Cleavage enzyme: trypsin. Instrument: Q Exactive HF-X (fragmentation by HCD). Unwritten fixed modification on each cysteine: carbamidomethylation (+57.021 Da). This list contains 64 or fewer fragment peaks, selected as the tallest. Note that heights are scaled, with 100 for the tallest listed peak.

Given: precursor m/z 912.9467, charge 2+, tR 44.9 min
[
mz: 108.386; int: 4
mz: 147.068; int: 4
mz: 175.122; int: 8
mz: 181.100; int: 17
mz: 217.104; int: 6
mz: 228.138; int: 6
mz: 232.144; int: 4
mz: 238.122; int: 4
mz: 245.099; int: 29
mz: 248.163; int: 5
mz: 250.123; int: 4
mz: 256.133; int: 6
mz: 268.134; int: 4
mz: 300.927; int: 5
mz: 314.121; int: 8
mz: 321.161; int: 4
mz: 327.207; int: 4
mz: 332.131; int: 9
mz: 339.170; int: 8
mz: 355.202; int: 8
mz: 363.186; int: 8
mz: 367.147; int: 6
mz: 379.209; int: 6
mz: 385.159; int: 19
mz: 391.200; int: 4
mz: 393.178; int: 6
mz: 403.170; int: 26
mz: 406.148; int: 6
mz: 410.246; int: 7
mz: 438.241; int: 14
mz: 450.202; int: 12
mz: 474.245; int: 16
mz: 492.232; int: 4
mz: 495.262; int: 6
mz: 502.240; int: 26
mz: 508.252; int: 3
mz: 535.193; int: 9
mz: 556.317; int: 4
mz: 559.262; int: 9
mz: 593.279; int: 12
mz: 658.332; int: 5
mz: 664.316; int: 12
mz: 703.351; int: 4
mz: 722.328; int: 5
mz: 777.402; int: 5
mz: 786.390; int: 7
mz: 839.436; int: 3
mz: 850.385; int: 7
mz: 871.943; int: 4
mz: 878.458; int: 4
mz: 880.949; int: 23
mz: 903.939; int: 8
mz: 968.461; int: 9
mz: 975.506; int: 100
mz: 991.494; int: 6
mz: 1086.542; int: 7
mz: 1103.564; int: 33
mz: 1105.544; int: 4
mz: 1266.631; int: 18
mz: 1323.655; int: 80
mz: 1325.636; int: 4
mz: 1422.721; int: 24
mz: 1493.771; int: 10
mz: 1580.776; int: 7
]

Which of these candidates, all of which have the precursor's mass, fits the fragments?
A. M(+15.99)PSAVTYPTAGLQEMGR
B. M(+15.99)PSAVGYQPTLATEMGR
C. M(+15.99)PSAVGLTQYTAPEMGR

B

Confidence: confident
Assignments:
- y9, 975.506
- y12, 1323.655
- y10, 1103.564
- b2, 245.099
- b5, 502.240
- b4, 403.170
- y13, 1422.721
- precursor-CH4SO^2+, 880.949
- b4-H2O, 385.159
- y11, 1266.631
- b2-CH4SO, 181.100
- a5, 474.245
- b5-CH4SO, 438.241
- y6, 664.316
- y5, 593.279
- y14, 1493.771
- b3, 332.131
- b6, 559.262
- b3-H2O, 314.121
- y1, 175.122
- b4-CH4SO, 339.170
- int. PSAV, 355.202
- precursor-H2O^2+, 903.939
- y3, 363.186
- b8, 850.385
- b8-CH4SO, 786.390
- y10-NH3, 1086.542
- int. PSA, 256.133
- b6-CH4SO, 495.262
- int. AVG, 228.138
- a2, 217.104
- b7, 722.328
- b7-CH4SO, 658.332
- y7, 777.402
- y2, 232.144
- y4, 492.232
- int. PSA-H2O, 238.122
- int. AVGY, 391.200
- b3-CH4SO, 268.134
- y13-NH3^2+, 703.351
- y8, 878.458
- y16^2+, 839.436